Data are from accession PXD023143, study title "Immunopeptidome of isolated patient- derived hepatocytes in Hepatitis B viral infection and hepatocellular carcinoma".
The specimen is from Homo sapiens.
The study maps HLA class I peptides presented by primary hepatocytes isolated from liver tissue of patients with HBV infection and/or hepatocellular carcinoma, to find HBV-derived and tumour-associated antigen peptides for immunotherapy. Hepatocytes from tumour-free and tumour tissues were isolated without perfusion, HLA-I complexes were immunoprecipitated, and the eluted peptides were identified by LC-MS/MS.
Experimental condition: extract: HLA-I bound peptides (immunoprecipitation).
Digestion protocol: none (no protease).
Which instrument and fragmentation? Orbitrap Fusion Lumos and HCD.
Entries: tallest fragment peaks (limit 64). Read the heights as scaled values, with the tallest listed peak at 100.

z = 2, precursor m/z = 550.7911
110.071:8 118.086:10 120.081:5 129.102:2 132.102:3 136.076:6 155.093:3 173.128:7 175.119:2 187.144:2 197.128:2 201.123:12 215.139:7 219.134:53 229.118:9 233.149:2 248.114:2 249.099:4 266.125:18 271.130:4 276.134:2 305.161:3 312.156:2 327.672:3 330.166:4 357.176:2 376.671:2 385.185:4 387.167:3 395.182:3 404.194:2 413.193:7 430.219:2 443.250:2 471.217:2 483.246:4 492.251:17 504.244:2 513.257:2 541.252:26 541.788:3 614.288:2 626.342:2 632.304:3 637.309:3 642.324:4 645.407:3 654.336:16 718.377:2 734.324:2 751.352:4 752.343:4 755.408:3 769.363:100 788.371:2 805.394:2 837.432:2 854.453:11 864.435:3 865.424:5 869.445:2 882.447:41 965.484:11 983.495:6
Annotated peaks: b6 at 769.363, y2 at 219.134, b7 at 882.447, b4 at 541.252, b2 at 266.125, b8++ at 492.251, b5 at 654.336, y2-H2O at 201.123, b8-H2O at 965.484, a7 at 854.453, y1 at 118.086, internal-LD at 229.118, immonium H at 110.071, internal-IT at 215.139, b3 at 413.193, b8 at 983.495, b7-NH3 at 865.424, immonium F at 120.081, b4++ at 271.130, b8-H2O++ at 483.246, b6-H2O at 751.352, b6++ at 385.185, b2-NH3 at 249.099, b6-NH3 at 752.343, internal-DIT at 330.166, b3-H2O at 395.182, b5++ at 327.672, precursor-H2O++ at 541.788, b5-NH3 at 637.309, b7-H2O at 864.435, a5 at 626.342, internal-DIT-H2O at 312.156, internal-IT-CO at 187.144, internal-FQLD at 504.244, internal-QF at 276.134, internal-QLD at 357.176, internal-IT-H2O at 197.128, internal-QFQ at 404.194, b6-NH3++ at 376.671, a4 at 513.257, internal-LDIT at 443.250, b2-H2O at 248.114
Sequences that fit:
1. HQFQLDITV [99%]
PTMs: none; Precursor error: +1.3 ppm; Intensity explained: 88%; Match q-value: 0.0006; From protein: NADH dehydrogenase [ubiquinone] 1 alpha subcomplex subunit 6 (NDUFA6, P56556); Protein positions: 48-56; Precursor neutral mass: 1099.568 Da; Stretches of unproven order: H1-Q2